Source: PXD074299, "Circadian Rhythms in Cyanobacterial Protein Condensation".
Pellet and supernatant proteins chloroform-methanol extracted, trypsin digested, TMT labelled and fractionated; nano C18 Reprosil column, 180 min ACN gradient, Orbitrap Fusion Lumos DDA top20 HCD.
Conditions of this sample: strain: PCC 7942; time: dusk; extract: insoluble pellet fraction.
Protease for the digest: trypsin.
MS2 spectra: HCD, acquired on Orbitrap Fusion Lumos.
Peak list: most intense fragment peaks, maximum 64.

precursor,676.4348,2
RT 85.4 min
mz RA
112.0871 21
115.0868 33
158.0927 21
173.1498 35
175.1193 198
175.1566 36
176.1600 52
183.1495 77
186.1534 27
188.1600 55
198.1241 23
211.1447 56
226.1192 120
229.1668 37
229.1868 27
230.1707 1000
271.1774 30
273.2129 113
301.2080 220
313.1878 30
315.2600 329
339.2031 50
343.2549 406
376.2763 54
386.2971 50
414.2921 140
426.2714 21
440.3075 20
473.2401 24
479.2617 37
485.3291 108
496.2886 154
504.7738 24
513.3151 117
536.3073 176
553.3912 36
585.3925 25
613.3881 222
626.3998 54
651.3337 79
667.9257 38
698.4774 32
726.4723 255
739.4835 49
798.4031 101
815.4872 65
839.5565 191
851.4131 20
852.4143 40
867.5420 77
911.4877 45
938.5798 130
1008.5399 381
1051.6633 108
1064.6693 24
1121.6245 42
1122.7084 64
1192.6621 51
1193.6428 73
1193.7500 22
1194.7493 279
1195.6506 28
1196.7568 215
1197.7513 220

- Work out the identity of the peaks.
  y1 +R = 175.12 | y4 +PQL = 513.32 | y5 +L = 626.40 | y6 +L = 739.48 | y7 +Q = 867.54 | y8 +A = 938.58 | y9 +L = 1051.66 | b1 +[+229.1629]-A = 301.21 | b2 +L = 414.29 | b3 +A = 485.33 | b4 +Q = 613.39 | b5 +L = 726.47 | b6 +L = 839.56 | b8 +PQ = 1064.67 | y1-NH3 = 158.09 | y2-NH3 = 271.18 | y4-NH3 = 496.29 | a1 = 273.21 | a2 = 386.30 | a4 = 585.39 | a5 = 698.48 | prec-NH3²⁺ = 667.93 | int. LAQ = 313.19 | int. LPQ = 339.20 | int. LAQL = 426.27 | R-NH3 immonium = 112.09 | whole tag = 230.17

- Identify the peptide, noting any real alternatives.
  * [+229.1629]-ALAQLLPQLR - very high
Apparently also in the isolation window: [+229.1629]-LPLFDC[+57.0215]K[+229.1629] [z=2] - y1 = 376.28 | b2 = 440.31 | y2 = 536.31 | b3 = 553.39 | y3 = 651.33 | y4 = 798.40 | b5 = 815.49 | y5 = 911.49 | y6 = 1008.54